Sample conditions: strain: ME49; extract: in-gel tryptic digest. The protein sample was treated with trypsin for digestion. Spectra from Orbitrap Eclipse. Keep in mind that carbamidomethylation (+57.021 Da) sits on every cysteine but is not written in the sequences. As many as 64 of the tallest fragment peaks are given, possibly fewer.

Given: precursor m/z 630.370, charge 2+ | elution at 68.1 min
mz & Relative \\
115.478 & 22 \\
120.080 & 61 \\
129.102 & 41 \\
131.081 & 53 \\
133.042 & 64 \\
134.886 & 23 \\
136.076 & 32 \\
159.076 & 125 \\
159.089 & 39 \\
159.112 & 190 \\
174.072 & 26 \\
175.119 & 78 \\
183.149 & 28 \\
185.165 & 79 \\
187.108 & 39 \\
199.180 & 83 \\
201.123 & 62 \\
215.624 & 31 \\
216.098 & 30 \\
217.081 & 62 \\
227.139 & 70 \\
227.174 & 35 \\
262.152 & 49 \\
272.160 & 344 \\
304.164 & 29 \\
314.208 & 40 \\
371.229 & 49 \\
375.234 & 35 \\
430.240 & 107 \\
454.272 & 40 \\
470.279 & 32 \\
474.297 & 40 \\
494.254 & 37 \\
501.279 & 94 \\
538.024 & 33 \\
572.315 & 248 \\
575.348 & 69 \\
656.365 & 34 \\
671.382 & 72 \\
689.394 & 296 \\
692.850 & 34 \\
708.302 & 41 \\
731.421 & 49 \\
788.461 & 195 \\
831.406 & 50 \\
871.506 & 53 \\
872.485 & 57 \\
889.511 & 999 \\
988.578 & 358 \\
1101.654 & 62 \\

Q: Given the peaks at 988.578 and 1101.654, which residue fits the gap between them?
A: The residue mass of leucine or isoleucine (L/I) is 113.084, which matches the gap of 113.076.

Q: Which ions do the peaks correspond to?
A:
| m/z | ion |
|---|---|
| 175.119 | y1 |
| 262.152 | y2 |
| 375.234 | y3 |
| 474.297 | y4 |
| 575.348 | y5 |
| 689.394 | y6 |
| 788.461 | y7 |
| 889.511 | y8 |
| 988.578 | y9 |
| 1101.654 | y10 |
| 159.076 | b2 |
| 272.160 | b3 |
| 371.229 | b4 |
| 671.382 | y6-H2O |
| 871.506 | y8-H2O |
| 872.485 | y8-NH3 |
| 454.272 | b5-H2O |
| 131.081 | a2 |
| 201.123 | int(VT) |
| 216.098 | int(NT) |
| 314.208 | int(LVT) |

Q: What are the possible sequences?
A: SALVTVNTVLSR, secure, 99%